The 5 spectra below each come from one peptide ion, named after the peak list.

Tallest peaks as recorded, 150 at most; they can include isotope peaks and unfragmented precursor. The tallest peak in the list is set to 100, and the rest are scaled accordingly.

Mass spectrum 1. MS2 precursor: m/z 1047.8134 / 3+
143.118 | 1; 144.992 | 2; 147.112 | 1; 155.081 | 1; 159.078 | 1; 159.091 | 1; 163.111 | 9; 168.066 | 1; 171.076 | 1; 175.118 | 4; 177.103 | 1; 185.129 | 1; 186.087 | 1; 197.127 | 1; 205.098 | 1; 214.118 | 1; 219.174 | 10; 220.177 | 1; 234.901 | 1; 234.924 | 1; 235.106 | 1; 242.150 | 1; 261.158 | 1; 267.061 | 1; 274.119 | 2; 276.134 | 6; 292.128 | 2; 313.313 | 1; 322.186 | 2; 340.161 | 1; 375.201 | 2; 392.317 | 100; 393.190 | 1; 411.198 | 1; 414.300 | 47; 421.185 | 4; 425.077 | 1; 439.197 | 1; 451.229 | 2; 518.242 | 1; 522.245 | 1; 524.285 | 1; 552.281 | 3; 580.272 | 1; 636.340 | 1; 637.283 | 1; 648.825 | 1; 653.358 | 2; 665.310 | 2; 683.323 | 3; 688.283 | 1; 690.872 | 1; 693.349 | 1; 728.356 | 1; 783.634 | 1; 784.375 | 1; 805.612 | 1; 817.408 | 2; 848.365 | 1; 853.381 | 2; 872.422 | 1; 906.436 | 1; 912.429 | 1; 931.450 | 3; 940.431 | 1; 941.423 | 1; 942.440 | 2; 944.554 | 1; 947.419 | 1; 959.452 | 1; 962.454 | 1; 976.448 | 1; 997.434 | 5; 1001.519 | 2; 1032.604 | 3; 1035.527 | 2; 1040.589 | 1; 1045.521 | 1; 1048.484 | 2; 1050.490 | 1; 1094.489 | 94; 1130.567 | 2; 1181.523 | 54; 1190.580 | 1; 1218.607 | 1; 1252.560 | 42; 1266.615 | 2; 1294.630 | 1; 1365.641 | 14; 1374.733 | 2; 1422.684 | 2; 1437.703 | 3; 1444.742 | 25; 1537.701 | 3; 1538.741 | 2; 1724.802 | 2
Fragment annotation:
* 155.081 = internal PG
* 159.078 = internal SA
* 175.118 = y1
* 177.103 = a2
* 185.129 = internal AL
* 186.087 = internal GQ
* 205.098 = b2
* 235.106 = internal FS
* 261.158 = internal FI
* 274.119 = b3-H2O
* 292.128 = b3
* 322.186 = y2
* 411.198 = a4
* 421.185 = b4-H2O
* 439.197 = b4
* 451.229 = y3
* 524.285 = a5
* 552.281 = b5
* 580.272 = y4
* 665.310 = b6-H2O
* 683.323 = b6
* 693.349 = y5
* 853.381 = y6
* 997.434 = y8
* 1094.489 = y9
* 1181.523 = y10
* 1252.560 = y11
* 1365.641 = y12
Sequence: GFSFIMFTSAGSEGTGQALASPGSC(+57.02)LEEFR
Probability: 99%
Share of listed intensity explained: 47%

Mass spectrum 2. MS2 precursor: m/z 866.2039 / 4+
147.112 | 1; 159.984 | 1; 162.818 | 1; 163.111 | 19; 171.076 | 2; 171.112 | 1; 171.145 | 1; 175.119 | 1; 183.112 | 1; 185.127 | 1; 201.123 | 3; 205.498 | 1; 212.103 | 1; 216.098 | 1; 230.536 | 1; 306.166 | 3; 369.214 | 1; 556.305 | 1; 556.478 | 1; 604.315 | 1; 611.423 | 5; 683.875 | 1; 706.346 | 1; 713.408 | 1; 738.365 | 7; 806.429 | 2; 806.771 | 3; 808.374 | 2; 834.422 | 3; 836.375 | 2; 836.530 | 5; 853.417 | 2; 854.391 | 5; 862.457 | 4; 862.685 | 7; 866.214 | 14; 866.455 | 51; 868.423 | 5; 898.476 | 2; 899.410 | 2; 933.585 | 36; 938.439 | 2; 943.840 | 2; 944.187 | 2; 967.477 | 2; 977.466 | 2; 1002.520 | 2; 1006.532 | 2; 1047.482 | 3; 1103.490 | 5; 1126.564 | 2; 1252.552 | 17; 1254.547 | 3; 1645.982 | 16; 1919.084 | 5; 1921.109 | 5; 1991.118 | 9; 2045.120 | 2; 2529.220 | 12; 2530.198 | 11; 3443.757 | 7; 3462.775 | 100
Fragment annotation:
* 175.119 = y1
* 611.423 = y5
* 713.408 = internal PSRFPK
* 836.530 = y7
* 899.410 = b9
* 933.585 = y8
* 1103.490 = b11
* 1645.982 = y14
* 1919.084 = y16
* 2529.220 = b24
Sequence: VSC(+57.02)ISSHGAFGPNSAAC(+57.02)LPSRFPKPPQPIILR
Probability: 90%
Share of listed intensity explained: 21%

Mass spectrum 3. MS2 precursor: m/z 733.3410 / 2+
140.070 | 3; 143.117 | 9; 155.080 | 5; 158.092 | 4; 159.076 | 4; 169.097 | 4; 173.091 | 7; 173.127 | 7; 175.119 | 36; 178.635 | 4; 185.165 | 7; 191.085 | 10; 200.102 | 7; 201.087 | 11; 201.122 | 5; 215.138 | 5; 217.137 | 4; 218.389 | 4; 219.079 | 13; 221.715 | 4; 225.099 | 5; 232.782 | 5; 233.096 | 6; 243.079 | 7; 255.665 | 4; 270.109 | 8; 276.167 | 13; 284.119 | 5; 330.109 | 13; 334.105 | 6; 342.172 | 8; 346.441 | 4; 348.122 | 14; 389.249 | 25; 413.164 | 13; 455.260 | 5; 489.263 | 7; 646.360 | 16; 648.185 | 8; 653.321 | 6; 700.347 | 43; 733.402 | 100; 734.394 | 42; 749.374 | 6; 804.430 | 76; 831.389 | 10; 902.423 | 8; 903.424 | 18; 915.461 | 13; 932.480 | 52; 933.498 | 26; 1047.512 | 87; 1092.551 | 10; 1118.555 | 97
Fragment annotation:
* 158.092 = y1-NH3
* 159.076 = internal AS
* 173.091 = a2
* 175.119 = y1
* 191.085 = internal M(+15.99)A-CO
* 200.102 = internal QA
* 201.087 = b2
* 215.138 = internal LT
* 219.079 = internal M(+15.99)A
* 276.167 = y2
* 330.109 = b3-H2O
* 334.105 = internal M(+15.99)AD
* 348.122 = b3
* 389.249 = y3
* 646.360 = y5
* 804.430 = y7
* 915.461 = y8-NH3
* 932.480 = y8
* 1047.512 = y9
* 1118.555 = y10
Sequence: AEM(+15.99)ADQASAWLTR
Probability: 99%
Share of listed intensity explained: 55%

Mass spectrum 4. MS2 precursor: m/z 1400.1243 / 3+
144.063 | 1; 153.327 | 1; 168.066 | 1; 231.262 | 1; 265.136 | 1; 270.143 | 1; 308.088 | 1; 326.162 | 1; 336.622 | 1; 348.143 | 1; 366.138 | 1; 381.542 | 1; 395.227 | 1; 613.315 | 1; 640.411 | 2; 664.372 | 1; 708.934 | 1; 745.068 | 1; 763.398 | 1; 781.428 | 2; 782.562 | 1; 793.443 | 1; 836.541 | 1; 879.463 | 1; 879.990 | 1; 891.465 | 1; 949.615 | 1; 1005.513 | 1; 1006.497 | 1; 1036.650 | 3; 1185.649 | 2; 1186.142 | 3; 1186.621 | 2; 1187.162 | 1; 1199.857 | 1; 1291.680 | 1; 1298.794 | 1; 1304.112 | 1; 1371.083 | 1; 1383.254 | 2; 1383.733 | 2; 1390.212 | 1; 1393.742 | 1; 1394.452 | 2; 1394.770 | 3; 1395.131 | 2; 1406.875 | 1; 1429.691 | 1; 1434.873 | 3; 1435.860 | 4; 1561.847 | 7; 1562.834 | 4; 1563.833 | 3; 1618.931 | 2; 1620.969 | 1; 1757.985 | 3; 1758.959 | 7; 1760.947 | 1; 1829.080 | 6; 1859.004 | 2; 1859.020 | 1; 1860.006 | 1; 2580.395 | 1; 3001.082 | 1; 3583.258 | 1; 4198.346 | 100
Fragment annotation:
* 270.143 = internal PAT
* 395.227 = internal LPSP
* 613.315 = internal PATLET
* 640.411 = b6
* 708.934 = b14-H2O 2+
* 763.398 = y6
* 781.428 = y13 2+
* 836.541 = b8
* 891.465 = y7
* 949.615 = b9
* 1005.513 = y8
* 1036.650 = b10
* 1185.649 = y21 2+
* 1186.142 = y21 2+ isotope
* 1393.742 = y11
* 1394.452 = parent-NH3 3+
* 1406.875 = a14
* 1434.873 = b14
* 1561.847 = y13
* 1618.931 = b16
* 1757.985 = y15
* 1829.080 = b18
* 1859.020 = y16
* 2580.395 = y23
* 4198.346 = parent
Sequence: RLGSLLPVLSPTSLPSPLPATLETPVPAFLKNQEFLQAR
Probability: 90%
Share of listed intensity explained: 76%

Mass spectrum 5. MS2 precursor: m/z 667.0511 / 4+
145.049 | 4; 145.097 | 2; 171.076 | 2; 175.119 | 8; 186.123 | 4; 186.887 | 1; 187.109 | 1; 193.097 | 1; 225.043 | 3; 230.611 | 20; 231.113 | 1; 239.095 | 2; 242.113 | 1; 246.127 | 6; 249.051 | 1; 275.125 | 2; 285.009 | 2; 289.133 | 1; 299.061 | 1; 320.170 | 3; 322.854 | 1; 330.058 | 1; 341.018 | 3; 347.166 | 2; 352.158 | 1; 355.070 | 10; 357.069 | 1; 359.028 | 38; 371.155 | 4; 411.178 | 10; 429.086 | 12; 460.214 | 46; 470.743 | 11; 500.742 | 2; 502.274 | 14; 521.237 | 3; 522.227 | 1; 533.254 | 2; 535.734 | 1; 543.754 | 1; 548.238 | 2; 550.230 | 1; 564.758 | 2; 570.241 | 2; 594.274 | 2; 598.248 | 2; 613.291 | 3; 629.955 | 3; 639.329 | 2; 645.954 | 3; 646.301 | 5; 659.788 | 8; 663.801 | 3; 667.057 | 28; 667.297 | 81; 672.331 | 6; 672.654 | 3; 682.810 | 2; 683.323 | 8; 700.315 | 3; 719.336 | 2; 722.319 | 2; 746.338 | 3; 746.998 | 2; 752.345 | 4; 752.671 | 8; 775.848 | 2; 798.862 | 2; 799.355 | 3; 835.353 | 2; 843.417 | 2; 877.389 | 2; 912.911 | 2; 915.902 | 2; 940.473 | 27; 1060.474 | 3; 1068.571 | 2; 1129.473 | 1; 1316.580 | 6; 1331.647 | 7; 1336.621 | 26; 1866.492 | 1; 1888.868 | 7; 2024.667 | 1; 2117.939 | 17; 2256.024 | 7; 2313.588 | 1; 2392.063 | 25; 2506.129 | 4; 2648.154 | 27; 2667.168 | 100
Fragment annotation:
* 175.119 = y1
* 246.127 = a2
* 320.170 = y6 2+
* 411.178 = b3
* 470.743 = y9 2+
* 502.274 = y5
* 548.238 = b4
* 629.955 = y17 3+
* 639.329 = y6
* 683.323 = y12 2+
* 752.345 = y20 3+
* 798.862 = y14 2+
* 835.353 = b7
* 843.417 = y8
* 940.473 = y9
* 1068.571 = y10
* 2117.939 = y19
* 2392.063 = y21
Sequence: C(+57.02)LHHTEGPHC(+57.02)AHC(+57.02)KPGFHGQAAR
Probability: 99%
Share of listed intensity explained: 21%

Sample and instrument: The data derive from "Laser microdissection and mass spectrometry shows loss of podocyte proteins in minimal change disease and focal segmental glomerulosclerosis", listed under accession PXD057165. The sample originates from Homo sapiens. The proteins were cleaved with trypsin. The measurements were made on Q Exactive.